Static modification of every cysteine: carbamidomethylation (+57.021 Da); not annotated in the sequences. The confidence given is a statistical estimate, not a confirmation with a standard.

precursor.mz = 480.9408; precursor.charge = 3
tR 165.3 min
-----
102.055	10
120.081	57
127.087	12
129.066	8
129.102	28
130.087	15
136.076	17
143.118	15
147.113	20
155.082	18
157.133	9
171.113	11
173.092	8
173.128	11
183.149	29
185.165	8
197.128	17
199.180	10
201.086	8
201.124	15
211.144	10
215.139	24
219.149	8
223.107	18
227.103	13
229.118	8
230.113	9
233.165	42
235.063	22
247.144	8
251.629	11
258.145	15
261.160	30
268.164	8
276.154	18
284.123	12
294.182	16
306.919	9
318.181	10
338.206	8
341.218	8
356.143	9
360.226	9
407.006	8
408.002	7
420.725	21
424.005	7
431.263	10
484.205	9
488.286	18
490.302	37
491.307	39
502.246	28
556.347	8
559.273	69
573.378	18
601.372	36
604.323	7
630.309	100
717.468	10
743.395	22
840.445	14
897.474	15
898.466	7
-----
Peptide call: LFVALGPIAGPEEK (prob. 99%)
Formula: C68H109N15O19; Calculated monoisotopic mass: 1439.8024 Da; Share of listed intensity explained: 67%; Bonds covered: 11 of 13; Species: Homo sapiens; Order not fixed by the main ion series: L1-F2, P11-E12
Interpreted peaks: 102.055 imm(E); 120.081 imm(F); 127.087 GP-CO internal; 129.066 AG internal; 129.102 y1-H2O; 130.087 y1-NH3; 143.118 VA-CO internal; 147.113 y1; 155.082 GP internal; 171.113 VA internal; 183.149 PI-CO internal; 211.144 PI internal; 219.149 FV-CO internal; 227.103 PE internal; 233.165 a2; 247.144 FV internal; 251.629 y4^2; 258.145 y2-H2O; 261.160 b2; 268.164 LGP internal; 276.154 y2; 284.123 GPE internal; 318.181 FVA internal; 341.218 VALG internal; 356.143 PEE internal; 360.226 b3; 420.725 y8^2; 431.263 b4; 502.246 y4; 559.273 y5; 573.378 a6; 601.372 b6; 630.309 y6; 743.395 y7; 840.445 y8; 897.474 y9

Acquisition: Sample origin: Homo sapiens. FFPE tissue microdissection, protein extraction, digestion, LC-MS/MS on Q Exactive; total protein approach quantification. Sample conditions: material: colorectal tissue, microdissected cells (FFPE); clinical group: adenoma. Proteins were cut into peptides with trypsin. The experiment used HCD for fragmentation.